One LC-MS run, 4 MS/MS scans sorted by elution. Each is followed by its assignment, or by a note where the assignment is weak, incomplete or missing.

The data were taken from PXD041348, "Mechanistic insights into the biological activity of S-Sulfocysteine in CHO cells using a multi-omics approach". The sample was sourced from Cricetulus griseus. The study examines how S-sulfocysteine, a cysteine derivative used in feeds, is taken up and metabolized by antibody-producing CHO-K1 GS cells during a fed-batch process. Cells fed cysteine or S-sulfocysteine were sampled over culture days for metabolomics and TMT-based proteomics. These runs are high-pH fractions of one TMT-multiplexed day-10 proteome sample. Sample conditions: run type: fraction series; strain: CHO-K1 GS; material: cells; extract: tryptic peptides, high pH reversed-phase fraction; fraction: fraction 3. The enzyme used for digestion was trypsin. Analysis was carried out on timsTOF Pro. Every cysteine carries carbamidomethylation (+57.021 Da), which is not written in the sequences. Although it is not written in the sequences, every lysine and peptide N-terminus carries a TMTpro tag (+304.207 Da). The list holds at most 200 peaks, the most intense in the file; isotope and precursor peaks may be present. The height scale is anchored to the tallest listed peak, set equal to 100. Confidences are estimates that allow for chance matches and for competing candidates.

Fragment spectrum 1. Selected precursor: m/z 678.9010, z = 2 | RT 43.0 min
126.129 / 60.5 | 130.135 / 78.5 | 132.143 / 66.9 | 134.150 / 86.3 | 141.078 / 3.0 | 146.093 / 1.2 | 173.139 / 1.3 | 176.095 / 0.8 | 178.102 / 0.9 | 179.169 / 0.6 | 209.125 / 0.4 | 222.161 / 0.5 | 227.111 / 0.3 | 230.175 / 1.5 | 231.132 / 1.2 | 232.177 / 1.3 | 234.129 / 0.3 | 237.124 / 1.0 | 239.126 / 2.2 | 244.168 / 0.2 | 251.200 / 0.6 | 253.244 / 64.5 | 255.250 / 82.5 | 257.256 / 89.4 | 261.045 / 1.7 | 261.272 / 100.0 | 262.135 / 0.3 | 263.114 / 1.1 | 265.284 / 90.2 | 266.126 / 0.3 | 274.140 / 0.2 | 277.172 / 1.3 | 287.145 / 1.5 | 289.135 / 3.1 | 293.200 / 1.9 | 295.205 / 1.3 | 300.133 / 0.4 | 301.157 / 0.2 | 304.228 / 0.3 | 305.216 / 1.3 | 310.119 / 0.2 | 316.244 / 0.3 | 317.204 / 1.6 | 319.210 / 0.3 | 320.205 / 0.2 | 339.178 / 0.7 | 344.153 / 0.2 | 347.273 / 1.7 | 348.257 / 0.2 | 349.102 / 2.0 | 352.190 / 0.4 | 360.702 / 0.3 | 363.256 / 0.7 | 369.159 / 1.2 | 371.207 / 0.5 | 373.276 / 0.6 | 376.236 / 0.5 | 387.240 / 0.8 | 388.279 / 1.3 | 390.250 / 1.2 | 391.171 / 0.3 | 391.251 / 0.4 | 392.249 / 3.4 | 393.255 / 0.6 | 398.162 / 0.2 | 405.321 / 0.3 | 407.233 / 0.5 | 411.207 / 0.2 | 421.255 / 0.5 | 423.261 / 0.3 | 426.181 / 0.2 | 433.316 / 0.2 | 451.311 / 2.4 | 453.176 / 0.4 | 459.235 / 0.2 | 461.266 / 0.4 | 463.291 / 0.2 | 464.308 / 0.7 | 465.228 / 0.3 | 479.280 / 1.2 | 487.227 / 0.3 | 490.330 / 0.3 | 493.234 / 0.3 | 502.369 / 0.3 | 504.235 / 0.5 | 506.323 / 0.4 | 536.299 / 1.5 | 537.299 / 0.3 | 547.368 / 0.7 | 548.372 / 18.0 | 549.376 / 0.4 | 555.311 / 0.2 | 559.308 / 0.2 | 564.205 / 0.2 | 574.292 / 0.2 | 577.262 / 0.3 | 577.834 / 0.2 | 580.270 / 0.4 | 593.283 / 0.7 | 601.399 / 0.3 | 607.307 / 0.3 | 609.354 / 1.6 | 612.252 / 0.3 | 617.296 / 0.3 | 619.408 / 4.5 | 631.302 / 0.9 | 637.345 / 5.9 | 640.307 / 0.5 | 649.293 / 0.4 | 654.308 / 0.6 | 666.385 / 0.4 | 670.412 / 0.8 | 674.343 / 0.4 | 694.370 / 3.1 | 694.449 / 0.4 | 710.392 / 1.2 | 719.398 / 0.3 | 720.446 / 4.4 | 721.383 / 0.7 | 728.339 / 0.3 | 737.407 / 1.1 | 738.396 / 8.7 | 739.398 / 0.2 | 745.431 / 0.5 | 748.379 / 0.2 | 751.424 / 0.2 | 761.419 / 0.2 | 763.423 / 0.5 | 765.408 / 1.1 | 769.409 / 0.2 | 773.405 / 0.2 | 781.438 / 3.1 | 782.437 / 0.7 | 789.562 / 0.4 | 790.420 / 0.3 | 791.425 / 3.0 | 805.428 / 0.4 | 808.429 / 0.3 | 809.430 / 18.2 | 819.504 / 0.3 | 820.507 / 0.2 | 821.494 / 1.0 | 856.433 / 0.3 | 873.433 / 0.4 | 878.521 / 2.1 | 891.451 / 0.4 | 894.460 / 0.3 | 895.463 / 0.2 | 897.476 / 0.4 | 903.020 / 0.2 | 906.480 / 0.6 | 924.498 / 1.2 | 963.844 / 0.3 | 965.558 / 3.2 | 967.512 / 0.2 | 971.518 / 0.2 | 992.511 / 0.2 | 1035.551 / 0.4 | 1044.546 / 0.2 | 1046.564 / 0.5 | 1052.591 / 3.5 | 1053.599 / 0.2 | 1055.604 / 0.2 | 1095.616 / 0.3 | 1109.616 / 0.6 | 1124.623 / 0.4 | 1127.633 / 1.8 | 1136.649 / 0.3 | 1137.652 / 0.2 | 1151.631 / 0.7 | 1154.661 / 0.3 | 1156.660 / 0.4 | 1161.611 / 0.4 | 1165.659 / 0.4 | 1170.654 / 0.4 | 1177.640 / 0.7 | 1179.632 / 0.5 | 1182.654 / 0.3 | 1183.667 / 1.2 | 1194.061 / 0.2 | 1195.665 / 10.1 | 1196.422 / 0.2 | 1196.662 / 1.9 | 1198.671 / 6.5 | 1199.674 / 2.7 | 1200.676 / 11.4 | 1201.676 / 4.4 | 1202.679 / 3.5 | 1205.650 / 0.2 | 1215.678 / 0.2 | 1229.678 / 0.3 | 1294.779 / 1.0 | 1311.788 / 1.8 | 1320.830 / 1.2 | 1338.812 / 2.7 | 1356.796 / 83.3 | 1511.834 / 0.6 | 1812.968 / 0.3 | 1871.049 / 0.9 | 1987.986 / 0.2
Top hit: SSGTTAPK
Match confidence: fairly confident
Runners-up: n/a
PTMs: only the fixed ones; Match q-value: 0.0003; Specificity: one end was not made by the enzyme
Fragment ions:
m/z 134.150: reporter ion
m/z 1356.796: prec
m/z 130.135: reporter ion
m/z 132.143: reporter ion
m/z 126.129: reporter ion
m/z 809.430: b6
m/z 548.372: y2
m/z 738.396: b5
m/z 637.345: b4
m/z 619.408: y3
m/z 720.446: y4
m/z 392.249: b1
m/z 965.558: y7
m/z 781.438: a6
m/z 791.425: b6-H2O
m/z 451.311: y1
m/z 878.521: y6
m/z 609.354: a4
m/z 536.299: b3
m/z 305.216: intact tag
m/z 479.280: b2
m/z 821.494: y5
m/z 782.437: a6 13C
m/z 393.255: b1 13C
m/z 906.480: b7
m/z 461.266: b2-H2O
m/z 549.376: y2 13C
m/z 537.299: b3 13C
m/z 601.399: y3-H2O
m/z 739.398: b5 13C

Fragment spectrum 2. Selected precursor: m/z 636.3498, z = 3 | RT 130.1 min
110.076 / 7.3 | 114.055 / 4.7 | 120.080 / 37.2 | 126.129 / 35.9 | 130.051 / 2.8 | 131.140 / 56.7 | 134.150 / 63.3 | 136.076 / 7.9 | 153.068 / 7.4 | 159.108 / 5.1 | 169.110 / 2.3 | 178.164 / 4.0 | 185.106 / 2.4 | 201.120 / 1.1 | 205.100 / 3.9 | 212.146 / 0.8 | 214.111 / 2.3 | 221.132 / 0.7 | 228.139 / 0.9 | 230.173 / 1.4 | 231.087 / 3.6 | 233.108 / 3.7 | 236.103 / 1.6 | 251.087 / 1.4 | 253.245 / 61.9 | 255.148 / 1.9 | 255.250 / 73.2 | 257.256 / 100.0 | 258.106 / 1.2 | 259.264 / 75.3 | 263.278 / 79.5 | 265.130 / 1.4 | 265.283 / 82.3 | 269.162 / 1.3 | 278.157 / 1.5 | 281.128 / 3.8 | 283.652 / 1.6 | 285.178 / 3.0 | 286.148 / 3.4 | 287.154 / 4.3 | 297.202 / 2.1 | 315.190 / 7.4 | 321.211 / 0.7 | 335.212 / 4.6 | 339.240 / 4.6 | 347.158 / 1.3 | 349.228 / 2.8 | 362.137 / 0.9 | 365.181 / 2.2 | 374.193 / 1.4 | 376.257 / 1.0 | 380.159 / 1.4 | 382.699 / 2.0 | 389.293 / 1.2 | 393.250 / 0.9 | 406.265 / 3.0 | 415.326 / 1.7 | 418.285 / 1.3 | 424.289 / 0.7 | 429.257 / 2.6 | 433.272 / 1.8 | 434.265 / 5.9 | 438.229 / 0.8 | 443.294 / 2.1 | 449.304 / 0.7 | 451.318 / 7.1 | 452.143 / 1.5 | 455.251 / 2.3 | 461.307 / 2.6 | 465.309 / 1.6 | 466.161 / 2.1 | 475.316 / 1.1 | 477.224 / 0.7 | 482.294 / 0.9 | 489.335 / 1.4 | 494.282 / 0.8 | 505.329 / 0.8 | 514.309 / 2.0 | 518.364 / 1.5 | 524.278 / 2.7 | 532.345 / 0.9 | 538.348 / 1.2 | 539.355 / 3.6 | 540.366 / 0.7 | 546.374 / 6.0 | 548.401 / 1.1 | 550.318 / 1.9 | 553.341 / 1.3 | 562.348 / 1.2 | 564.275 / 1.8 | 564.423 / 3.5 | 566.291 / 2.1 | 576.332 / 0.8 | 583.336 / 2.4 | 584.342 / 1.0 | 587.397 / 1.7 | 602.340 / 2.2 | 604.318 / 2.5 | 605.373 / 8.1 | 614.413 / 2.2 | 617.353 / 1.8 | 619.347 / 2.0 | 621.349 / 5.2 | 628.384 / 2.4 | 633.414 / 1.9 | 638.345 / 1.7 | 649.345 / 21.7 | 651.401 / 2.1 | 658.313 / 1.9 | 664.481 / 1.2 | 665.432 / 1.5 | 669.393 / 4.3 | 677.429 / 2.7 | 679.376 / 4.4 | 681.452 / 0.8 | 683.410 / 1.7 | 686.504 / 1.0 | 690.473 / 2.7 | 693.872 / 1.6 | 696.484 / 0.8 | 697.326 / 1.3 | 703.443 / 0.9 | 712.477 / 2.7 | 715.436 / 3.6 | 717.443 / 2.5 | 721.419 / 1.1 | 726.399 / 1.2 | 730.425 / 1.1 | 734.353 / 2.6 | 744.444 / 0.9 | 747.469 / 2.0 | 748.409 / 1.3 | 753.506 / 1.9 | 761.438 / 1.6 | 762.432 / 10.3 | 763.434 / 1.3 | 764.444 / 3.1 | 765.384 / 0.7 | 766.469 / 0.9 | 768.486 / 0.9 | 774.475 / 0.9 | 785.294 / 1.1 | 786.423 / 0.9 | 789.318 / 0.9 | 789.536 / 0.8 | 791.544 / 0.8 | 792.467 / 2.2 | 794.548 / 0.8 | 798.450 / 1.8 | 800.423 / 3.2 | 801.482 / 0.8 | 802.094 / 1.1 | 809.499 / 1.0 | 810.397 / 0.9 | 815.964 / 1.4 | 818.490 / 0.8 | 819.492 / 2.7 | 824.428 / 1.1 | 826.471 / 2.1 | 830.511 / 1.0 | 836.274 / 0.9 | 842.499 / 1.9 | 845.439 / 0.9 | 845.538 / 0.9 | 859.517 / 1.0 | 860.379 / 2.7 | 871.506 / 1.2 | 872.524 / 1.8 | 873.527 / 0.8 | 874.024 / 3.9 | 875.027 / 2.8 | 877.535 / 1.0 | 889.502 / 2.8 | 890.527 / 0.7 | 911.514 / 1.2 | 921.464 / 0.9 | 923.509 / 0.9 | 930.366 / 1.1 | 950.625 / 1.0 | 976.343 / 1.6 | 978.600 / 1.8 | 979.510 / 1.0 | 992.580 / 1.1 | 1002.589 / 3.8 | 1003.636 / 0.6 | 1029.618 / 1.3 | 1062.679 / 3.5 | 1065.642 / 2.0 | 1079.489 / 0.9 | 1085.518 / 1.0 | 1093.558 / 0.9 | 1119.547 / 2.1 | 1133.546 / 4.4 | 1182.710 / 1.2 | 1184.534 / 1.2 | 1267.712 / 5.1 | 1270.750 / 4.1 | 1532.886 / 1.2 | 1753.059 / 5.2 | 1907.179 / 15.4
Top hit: AGSEIFSLEMSK
Match confidence: doubtful
Runners-up: n/a
Fragment ions:
m/z 134.150: reporter ion
m/z 131.140: reporter ion
m/z 120.080: immonium F
m/z 126.129: reporter ion
m/z 649.345: b4
m/z 762.432: b5
m/z 451.318: y1
m/z 621.349: y8-NH3++
m/z 669.393: y3
m/z 433.272: b2
m/z 763.434: b5 13C
m/z 538.348: y2
m/z 911.514: y5
m/z 376.257: b1

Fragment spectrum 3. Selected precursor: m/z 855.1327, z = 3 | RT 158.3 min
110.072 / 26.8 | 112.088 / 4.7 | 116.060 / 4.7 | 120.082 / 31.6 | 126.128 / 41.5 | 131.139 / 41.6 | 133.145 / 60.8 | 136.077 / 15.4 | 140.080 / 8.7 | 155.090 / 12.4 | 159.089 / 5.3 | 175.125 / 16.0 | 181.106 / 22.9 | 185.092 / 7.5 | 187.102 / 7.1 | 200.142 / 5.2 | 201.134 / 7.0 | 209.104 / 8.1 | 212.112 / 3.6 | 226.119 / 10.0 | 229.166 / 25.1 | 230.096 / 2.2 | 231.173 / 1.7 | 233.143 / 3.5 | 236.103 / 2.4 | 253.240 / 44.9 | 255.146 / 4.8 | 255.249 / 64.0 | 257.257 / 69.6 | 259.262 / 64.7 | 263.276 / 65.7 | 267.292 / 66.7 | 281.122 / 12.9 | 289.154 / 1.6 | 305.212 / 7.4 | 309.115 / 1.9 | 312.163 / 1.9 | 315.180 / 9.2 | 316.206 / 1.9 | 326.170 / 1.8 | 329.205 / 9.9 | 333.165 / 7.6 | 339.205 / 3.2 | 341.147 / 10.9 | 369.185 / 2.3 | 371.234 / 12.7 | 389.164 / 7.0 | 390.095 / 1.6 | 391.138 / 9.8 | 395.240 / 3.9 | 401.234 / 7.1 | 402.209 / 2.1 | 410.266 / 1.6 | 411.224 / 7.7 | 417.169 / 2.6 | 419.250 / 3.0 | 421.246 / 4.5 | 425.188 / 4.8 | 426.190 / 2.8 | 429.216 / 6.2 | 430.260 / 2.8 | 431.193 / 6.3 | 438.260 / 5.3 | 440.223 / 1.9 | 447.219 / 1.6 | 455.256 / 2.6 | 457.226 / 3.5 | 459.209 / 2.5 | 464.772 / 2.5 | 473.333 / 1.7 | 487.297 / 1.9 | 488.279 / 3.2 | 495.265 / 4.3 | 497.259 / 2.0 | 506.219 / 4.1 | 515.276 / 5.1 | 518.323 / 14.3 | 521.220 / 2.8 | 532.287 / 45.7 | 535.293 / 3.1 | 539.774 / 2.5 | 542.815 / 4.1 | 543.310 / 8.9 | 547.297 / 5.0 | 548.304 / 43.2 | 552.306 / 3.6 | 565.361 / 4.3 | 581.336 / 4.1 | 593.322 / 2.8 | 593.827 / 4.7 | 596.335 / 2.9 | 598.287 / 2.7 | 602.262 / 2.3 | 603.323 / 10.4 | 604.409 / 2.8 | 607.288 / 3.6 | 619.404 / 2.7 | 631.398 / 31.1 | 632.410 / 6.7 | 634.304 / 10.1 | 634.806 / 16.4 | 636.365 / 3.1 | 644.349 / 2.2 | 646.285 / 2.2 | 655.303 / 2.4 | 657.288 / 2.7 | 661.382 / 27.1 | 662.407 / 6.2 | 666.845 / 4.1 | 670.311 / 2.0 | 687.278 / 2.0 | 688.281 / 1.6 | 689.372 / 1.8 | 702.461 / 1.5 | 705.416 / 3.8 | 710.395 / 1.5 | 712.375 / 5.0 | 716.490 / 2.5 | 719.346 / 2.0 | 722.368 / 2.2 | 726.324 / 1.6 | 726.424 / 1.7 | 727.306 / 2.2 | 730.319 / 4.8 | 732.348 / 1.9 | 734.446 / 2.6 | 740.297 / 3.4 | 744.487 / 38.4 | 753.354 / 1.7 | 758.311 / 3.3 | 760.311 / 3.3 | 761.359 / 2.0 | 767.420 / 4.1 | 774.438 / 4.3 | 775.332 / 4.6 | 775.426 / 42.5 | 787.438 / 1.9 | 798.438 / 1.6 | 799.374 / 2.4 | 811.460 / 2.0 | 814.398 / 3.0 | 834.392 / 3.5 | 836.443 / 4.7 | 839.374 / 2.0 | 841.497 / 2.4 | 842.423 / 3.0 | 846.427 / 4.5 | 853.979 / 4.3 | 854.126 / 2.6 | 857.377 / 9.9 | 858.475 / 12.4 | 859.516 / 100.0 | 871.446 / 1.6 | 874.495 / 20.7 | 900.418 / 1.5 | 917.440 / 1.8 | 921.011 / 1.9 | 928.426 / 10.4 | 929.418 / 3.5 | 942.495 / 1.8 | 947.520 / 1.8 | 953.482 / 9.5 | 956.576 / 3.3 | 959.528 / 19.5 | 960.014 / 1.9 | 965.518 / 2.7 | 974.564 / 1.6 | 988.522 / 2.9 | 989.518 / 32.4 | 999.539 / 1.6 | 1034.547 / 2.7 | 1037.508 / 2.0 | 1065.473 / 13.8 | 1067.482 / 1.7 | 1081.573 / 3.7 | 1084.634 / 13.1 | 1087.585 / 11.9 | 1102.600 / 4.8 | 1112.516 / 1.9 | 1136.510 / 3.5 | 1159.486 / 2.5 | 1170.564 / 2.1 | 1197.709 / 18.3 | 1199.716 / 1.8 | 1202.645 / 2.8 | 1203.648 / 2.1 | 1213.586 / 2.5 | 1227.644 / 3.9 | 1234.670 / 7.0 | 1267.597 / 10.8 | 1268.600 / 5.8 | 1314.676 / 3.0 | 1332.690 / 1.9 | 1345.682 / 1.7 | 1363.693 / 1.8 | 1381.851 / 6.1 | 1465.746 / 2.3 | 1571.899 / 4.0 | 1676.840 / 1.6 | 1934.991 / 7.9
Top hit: NVLLDPQLVPGGGASEMAVAHAL
Match confidence: fairly confident
Runners-up: n/a
PTMs: only the fixed ones; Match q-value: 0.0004; Specificity: one end was not made by the enzyme
Fragment ions:
m/z 859.516: b5
m/z 133.145: reporter ion
m/z 131.139: reporter ion
m/z 126.128: reporter ion
m/z 744.487: b4
m/z 631.398: b3
m/z 110.072: immonium H
m/z 1197.709: b8
m/z 518.323: b2
m/z 1084.634: b7
m/z 1267.597: y14
m/z 634.304: y14++
m/z 305.212: intact tag
m/z 1268.600: y14 13C
m/z 712.375: y7
m/z 581.336: y6
m/z 956.576: b6
m/z 419.250: b1
m/z 716.490: a4
m/z 841.497: b5-H2O

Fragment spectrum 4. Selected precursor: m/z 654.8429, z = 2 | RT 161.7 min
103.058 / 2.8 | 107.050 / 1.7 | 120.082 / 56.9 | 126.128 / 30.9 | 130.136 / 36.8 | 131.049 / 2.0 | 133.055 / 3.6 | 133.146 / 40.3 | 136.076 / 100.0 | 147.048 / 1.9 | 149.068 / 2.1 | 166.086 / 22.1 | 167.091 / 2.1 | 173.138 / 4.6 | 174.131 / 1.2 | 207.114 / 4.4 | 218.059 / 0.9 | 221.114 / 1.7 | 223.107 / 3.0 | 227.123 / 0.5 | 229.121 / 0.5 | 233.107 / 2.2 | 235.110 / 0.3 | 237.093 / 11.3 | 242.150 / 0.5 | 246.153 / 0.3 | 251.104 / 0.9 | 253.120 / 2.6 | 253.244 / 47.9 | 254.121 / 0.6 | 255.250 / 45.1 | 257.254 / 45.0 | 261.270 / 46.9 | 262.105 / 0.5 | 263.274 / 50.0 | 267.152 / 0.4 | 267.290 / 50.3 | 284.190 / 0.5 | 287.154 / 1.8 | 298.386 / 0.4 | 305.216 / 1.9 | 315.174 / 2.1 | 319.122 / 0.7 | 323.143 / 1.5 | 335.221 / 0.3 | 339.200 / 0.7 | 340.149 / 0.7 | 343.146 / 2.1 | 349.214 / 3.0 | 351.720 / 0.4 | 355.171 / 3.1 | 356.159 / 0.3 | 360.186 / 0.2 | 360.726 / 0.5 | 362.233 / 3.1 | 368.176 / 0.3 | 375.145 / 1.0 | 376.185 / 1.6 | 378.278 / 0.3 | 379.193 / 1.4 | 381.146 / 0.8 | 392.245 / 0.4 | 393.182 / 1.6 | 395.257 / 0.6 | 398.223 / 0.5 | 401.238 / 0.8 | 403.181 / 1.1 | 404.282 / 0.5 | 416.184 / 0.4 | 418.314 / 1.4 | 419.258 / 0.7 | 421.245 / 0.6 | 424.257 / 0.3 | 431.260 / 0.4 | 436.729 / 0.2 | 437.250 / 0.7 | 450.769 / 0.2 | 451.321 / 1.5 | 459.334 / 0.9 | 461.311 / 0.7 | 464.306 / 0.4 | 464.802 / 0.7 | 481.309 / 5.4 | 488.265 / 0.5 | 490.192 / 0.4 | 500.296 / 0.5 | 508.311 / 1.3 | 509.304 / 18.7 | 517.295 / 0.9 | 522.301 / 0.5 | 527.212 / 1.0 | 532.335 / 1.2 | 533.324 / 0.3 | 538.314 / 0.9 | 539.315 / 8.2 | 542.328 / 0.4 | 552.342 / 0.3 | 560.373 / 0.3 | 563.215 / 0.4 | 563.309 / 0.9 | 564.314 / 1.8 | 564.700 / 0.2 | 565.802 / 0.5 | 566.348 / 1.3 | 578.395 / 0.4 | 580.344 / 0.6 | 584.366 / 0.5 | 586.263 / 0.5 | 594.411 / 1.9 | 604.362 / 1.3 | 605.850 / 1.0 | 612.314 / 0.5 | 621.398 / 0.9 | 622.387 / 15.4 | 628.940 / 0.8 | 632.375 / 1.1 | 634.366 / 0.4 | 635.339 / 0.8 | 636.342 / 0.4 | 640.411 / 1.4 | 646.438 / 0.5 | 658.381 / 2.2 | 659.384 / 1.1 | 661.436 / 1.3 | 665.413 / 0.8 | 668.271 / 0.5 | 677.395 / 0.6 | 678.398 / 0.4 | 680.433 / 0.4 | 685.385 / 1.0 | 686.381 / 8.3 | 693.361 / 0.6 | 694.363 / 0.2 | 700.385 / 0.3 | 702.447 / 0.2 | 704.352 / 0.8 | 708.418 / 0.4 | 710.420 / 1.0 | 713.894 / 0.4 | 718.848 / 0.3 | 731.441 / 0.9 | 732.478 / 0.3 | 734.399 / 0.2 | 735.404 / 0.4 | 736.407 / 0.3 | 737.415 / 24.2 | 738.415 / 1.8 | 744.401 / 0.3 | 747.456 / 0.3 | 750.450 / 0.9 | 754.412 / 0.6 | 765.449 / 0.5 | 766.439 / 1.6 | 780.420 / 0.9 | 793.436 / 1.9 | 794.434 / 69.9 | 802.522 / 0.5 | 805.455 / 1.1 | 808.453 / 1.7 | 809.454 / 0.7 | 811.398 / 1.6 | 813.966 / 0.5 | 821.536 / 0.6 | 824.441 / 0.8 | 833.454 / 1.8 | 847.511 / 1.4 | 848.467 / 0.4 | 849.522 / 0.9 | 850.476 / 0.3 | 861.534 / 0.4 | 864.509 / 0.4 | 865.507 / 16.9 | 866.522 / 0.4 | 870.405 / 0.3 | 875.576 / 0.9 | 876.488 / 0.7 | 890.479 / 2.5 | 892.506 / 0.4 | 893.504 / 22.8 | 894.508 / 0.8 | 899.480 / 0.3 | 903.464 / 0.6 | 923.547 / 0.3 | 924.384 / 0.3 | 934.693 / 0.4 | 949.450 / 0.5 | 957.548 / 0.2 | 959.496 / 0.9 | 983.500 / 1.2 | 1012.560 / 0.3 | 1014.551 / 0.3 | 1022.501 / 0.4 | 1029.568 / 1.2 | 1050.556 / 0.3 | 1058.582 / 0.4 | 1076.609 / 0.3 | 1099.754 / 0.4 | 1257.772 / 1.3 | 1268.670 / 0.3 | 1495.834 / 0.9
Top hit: GFLDGVYSF
Match confidence: confident
Runners-up: n/a
PTMs: only the fixed ones; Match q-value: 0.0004; Specificity: one end was not made by the enzyme
Fragment ions:
m/z 136.076: immonium Y
m/z 794.434: b5
m/z 120.082: immonium F
m/z 133.146: reporter ion
m/z 130.136: reporter ion
m/z 126.128: reporter ion
m/z 737.415: b4
m/z 893.504: b6
m/z 166.086: y1
m/z 509.304: b2
m/z 865.507: a6
m/z 622.387: b3
m/z 481.309: a2
m/z 362.233: b1
m/z 223.107: internal YS-CO
m/z 253.120: y2
m/z 167.091: y1 13C
m/z 305.216: intact tag
m/z 738.415: b4 13C
m/z 766.439: a5
m/z 376.185: internal FLD
m/z 251.104: internal YS
m/z 894.508: b6 13C
m/z 254.121: y2 13C
m/z 416.184: y3
m/z 235.110: y2-H2O